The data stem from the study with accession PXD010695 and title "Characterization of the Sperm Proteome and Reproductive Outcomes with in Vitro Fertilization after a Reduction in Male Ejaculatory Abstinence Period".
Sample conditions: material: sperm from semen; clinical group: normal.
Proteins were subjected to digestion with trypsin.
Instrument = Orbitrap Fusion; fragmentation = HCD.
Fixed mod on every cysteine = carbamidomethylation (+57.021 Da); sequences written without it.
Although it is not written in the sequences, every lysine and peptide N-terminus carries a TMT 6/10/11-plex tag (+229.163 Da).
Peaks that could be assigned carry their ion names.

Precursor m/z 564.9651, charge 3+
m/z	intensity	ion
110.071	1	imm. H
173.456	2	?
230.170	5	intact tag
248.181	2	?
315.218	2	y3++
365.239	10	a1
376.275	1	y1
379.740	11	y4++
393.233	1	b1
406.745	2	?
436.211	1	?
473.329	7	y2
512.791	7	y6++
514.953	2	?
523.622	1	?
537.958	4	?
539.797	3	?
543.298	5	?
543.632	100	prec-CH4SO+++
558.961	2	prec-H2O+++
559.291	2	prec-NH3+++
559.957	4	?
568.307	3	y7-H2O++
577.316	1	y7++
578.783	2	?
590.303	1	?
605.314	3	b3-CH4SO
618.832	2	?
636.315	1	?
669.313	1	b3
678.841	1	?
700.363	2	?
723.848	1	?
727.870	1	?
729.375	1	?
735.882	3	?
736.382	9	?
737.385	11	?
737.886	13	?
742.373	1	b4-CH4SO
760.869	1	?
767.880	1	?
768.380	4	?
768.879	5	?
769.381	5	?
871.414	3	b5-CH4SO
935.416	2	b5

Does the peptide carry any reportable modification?
Yes; oxidation on M2.

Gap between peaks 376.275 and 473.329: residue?
The residue mass of proline (P) is 97.053, which matches the gap of 97.054.

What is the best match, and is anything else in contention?
YM[Oxidation]EHEERPK
Estimated confidence: very high, 99%
Other possibilities: -

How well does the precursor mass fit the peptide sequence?
+1.6 ppm, based on a calculated m/z of 564.9642.

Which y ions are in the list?
y1, y2, y3, y4, y6 and y7.